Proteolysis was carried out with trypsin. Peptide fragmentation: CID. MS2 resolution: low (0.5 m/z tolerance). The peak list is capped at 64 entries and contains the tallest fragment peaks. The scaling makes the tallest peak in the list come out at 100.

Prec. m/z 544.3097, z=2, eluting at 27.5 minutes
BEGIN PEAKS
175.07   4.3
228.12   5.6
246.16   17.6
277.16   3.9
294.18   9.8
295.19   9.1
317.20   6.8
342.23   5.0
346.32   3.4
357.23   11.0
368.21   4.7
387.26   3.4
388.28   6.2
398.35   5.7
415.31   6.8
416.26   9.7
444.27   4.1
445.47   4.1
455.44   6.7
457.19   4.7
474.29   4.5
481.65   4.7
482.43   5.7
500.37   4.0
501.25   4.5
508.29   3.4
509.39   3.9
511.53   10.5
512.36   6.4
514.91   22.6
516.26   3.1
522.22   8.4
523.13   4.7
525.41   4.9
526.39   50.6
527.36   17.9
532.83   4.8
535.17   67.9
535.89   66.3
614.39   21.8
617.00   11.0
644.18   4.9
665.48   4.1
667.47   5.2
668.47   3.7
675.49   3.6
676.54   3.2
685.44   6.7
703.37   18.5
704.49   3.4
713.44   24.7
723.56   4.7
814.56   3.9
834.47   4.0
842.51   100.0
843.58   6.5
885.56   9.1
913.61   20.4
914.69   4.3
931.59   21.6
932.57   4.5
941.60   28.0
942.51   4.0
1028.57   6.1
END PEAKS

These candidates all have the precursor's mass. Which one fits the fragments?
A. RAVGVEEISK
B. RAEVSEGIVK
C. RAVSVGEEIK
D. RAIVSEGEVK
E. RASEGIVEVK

Candidate E, RASEGIVEVK. Count of matched b and y ions: 4 for A, 7 for B, 3 for C, 8 for D and 14 for E.

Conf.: very high
Peak identities:
b(2) 228.12
y(2) 246.16
y(5)²⁺ 294.18
y(3)-H2O or b(7)²⁺ 357.23
y(7)²⁺ 387.26
a(4) 416.26
b(4) 444.27
y(4) 474.29
b(5) 501.25
prec-H2O²⁺ 535.17
b(6) 614.39
a(7) 685.44
b(7) 713.44
b(8) 842.51
a(9) or y(9)-H2O 913.61
y(9) 931.59
y(9) iso1 932.57
b(9) 941.60
b(9) iso1 942.51